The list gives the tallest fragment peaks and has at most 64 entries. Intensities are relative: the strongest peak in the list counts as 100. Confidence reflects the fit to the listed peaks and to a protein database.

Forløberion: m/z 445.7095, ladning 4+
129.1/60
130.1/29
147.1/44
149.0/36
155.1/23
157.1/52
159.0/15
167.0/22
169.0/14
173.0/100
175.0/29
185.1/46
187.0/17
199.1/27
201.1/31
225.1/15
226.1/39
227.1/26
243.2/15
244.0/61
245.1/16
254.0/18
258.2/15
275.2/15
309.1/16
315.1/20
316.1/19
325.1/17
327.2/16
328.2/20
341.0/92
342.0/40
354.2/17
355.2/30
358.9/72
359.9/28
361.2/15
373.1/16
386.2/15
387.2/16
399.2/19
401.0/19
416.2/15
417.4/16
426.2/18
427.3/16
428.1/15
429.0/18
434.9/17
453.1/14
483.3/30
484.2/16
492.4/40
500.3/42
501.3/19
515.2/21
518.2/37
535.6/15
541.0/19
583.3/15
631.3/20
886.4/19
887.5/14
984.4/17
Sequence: AEDGAAPS[+79.9663]PSSETPKKK
Confidence: 0.90
Other contenders: AEDGAAPSPSSET[+79.9663]PKKK, 0.05
The peaks do not settle the modification site.
Modified residues: phosphorylation on S8 | Formula: C71H119N20O31P | Theoretical neutral mass: 1778.8088 Da | Precursor error: +0.1 ppm | Bond coverage: 7 of 16 | Protein's organism: Rattus norvegicus | Observed mass: 1778.809 Da | Residues the ladder does not order: A1-E2, D3-G4, P7-P9, S10-T13, P14-K15
Annotated peaks (first sequence): 147.1 -> y1, 275.2 -> y2, 500.3 -> y4, 453.1 -> y8^2, 201.1 -> b2, 373.1 -> b4, 515.2 -> b6, 129.1 -> y1-18, 583.3 -> y5-18, 355.2 -> b4-18, 426.2 -> b5-18, 341.0 -> b8-98^2, 173.0 -> a2, 258.2 -> y2-17 or b6^2

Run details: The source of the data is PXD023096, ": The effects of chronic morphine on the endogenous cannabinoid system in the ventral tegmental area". Source organism: Rattus norvegicus. The sample: strain: Sprague Dawley; material: ventral tegmental area tissue; extract: RIPA lysate, SDS-PAGE in-gel trypsin digest. For these measurements the instrument was Orbitrap Fusion Lumos. The fragment scans are low resolution (about ±0.5 m/z).